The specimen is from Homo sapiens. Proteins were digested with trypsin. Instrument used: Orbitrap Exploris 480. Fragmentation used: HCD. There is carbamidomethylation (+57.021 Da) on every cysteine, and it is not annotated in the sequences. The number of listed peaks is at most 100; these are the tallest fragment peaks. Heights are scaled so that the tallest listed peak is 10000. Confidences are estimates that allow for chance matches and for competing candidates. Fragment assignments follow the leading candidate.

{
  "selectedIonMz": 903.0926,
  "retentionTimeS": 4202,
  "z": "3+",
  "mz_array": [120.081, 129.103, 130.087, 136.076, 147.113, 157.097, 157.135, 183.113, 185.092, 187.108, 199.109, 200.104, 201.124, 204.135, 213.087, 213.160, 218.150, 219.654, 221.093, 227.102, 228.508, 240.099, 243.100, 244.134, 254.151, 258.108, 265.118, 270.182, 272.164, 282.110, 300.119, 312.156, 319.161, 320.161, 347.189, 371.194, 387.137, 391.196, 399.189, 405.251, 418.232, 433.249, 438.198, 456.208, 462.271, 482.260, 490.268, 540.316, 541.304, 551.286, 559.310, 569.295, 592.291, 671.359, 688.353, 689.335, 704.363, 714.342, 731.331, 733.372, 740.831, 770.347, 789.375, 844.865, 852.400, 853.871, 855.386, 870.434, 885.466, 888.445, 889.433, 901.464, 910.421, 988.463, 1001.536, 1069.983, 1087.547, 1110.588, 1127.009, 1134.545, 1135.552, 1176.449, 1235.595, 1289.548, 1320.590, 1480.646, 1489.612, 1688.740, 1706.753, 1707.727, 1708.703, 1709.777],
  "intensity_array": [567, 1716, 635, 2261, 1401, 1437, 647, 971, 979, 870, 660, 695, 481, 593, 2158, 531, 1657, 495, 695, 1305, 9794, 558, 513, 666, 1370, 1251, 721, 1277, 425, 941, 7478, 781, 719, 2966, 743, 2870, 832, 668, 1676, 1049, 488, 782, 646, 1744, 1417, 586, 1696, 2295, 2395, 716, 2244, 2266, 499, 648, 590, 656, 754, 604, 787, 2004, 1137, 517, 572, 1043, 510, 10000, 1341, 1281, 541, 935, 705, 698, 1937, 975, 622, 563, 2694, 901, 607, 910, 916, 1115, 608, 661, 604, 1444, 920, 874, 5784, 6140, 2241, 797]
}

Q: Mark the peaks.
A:
ion	m/z
y1 +K	147.113
y2 +A	218.150
y3 +E	347.189
y4 +A	418.232
y7 +SDL	733.372
y8 +H	870.434
y10 +TY	1134.545
y12 +GE	1320.590
y13 +C	1480.646
y13 2+	740.831
y15 +PE	1706.753
y15 2+	853.871
y16 2+ +I	910.421
y18 2+ +GV	988.463
y19 2+ +Y	1069.983
b2 +SP	185.092
b3 +D	300.119
b4 +V	399.189
b5 +G	456.208
b6 +L	569.295
b8 +YG	789.375
b9 +V	888.445
b10 +I	1001.536
y1-H2O	129.103
y1-NH3	130.087
y2-NH3	201.124
y15-H2O	1688.740
y15-H2O 2+	844.865
b3-H2O	282.110
b5-H2O	438.198
b6-H2O	551.286
b7-H2O	714.342
a2	157.097
a4	371.194
internal-PE-CO	199.109
internal-PD	213.087
internal-VI	213.160
internal-YG	221.093
internal-PE	227.102
internal-TY	265.118
internal-VGL	270.182
internal-PDV	312.156
internal-YGV	320.161
internal-PEC	387.137
internal-GLYG	391.196
internal-VGLY	433.249
internal-PDVGL	482.260
immonium Y	136.076
y10 iso1	1135.552

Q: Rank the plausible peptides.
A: {"SPDVGLYGVIPECGETYHSDLAEAK": "99%"}